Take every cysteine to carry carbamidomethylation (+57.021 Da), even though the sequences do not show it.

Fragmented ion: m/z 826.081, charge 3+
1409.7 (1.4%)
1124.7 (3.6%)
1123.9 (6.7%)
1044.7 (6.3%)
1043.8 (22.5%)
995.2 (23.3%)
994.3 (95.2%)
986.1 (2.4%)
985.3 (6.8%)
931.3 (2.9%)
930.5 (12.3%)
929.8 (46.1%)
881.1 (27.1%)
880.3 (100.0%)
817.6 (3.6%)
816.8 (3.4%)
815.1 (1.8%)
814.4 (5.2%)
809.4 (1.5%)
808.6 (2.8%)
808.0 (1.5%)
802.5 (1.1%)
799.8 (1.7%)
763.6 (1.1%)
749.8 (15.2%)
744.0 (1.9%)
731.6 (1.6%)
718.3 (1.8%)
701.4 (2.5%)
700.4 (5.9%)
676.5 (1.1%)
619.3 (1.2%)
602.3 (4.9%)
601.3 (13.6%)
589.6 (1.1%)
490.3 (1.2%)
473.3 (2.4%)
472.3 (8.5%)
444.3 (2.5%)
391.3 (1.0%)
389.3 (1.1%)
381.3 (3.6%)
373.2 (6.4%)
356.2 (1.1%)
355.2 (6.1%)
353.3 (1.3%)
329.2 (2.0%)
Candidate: ETCVEVPTVTWEDIGGLESVKK, 0.90
Elemental formula: C108H174N26O38S | Calculated mass: 2475.2203 Da | Share of listed intensity explained: 74% | Observed mass: 2475.221 Da | Stretches of unproven order: E1-T2, P7-D13, G15-K22
Interpreted peaks: b3-18 at 373.2; y4-17 at 444.3; b4-18 at 472.3; b4-18 isotope at 473.3; b5-18 at 601.3; b5-18 isotope at 602.3; b6-18 at 700.4; b6-18 isotope at 701.4; y20^3 at 749.8; y8 at 817.6; y16^2 at 880.3; y17^2 at 929.8; y9 at 930.5; y18^2 at 994.3; y19^2 at 1043.8; y20^2 at 1123.9

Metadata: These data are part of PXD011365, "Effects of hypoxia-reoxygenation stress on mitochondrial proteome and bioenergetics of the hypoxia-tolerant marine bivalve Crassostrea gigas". Species sampled: Magallana gigas. Conditions of this sample: material: gill mitochondria; extract: phosphoprotein-enriched mitochondrial proteins. Digestion enzyme: trypsin. Expect fragment mass errors of up to 0.5 m/z.